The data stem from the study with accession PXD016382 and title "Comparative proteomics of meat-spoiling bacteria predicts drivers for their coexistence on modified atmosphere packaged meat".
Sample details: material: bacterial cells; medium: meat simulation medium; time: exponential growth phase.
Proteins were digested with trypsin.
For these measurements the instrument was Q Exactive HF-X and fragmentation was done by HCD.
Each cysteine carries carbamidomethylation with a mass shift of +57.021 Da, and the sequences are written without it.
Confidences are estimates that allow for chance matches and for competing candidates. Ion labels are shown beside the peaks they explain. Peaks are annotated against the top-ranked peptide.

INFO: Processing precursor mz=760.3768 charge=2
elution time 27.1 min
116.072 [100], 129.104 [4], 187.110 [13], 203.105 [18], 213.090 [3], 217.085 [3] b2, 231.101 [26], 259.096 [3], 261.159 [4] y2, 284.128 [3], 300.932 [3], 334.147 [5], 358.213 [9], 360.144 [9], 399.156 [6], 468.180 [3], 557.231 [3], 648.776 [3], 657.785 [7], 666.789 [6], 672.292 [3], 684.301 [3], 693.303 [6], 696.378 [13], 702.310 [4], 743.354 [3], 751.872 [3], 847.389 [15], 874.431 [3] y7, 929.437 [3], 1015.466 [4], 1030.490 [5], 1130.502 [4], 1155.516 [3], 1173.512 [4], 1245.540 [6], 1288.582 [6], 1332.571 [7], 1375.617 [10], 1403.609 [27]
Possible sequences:
  DTVDSKIEQQDNK | very low